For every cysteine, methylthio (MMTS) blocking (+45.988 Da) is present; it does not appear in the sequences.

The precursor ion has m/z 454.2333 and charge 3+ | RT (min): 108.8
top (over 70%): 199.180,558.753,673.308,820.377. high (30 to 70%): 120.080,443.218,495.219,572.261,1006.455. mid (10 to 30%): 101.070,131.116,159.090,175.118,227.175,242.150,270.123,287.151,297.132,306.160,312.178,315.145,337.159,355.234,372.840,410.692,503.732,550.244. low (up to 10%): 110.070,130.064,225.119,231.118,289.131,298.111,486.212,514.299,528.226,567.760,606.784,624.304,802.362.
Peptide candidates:
1) LLQWFTEMHR - very high
Modifications: none
Molecular formula: C63H93N17O15S
Calculated monoisotopic mass: 1359.6758 Da
Precursor mass error: +1.7 ppm
Bonds covered: 9 of 9
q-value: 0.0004
Precursor neutral mass: 1359.678 Da
Fragment annotation: 101.070: Imm-Q; 110.070: Imm-H; 120.080: Imm-F; 159.090: Imm-W; 175.118: y1; 199.180: a2; 227.175: b2; 242.150: internal LQ; 287.151: internal QW-28; 312.178: y2; 315.145: internal QW; 337.159: y5^2+; 355.234: b3; 410.692: y6^2+; 443.218: y3; 495.219: y7-17^2+; 503.732: y7^2+; 558.753: y8-18^2+; 567.760: y8^2+; 572.261: y4; 624.304: y9^2+; 673.308: y5; 802.362: y6-18; 820.377: y6; 1006.455: y7

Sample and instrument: The material is from Heligmosomoides polygyrus bakeri. Recorded for this sample: material: excretory-secretory products; time: L4 stage (6 days post infection). Cleaved with trypsin. Recorded on LTQ Orbitrap Elite.